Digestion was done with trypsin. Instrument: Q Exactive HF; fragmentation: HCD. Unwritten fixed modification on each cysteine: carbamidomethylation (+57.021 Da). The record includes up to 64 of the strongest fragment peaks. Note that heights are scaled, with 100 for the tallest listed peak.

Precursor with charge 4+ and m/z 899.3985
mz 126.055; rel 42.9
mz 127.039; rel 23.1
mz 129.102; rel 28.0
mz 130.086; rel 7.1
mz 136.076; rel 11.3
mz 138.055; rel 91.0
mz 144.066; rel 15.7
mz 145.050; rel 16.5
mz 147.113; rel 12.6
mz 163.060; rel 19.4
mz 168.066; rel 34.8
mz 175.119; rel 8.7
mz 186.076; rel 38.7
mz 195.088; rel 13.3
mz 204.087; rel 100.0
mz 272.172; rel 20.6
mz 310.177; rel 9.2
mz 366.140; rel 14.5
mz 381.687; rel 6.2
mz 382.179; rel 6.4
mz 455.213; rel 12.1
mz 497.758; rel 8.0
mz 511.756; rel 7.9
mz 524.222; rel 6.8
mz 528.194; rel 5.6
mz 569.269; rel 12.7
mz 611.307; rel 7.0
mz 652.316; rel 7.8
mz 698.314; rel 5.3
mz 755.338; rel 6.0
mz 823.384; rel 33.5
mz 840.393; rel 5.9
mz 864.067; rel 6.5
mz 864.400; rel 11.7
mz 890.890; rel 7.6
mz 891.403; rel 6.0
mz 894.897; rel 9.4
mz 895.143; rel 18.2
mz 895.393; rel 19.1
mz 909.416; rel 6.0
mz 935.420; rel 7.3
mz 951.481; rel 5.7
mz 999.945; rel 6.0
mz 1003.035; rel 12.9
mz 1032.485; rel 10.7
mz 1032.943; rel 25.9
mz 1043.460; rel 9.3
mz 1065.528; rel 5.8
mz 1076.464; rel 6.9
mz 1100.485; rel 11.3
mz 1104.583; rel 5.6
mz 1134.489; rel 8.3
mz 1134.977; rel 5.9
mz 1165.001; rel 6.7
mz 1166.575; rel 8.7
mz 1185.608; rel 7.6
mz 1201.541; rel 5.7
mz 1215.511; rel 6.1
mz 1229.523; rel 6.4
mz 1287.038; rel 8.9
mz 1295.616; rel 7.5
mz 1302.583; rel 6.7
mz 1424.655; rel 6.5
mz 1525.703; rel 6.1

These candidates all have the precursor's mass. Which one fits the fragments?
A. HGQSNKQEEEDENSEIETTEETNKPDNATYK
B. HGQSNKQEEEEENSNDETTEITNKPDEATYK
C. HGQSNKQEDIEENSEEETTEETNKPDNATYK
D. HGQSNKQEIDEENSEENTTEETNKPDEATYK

Selected: D, HGQSNKQEIDEENSEENTTEETNKPDEATYK. Matched b and y ion counts: 7 for A, 12 for B, 16 for C and 26 for D.

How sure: 99%
Fragment ions: 129.102 = y1-18, 130.086 = y1-17, 136.076 = immonium Y, 147.113 = y1, 195.088 = b2, 310.177 = y2, 381.687 = b7-18^2, 382.179 = b7-17^2, 455.213 = b8^2, 511.756 = b9^2, 524.222 = b5, 569.269 = b10^2, 611.307 = y5, 652.316 = b6, 698.314 = b12^2, 755.338 = b13^2, 823.384 = y7, 891.403 = b8-18, 894.897 = parent-18^4, 895.143 = parent-17^4, 895.393 = parent-17^4+i, 909.416 = b8, 935.420 = y16^2, 951.481 = y8, 999.945 = y17^2, 1043.460 = y18^2, 1065.528 = y9, 1100.485 = y19^2, 1165.001 = y20^2, 1166.575 = y10, 1229.523 = y21^2, 1287.038 = y22^2, 1295.616 = y11, 1424.655 = y12, 1525.703 = y13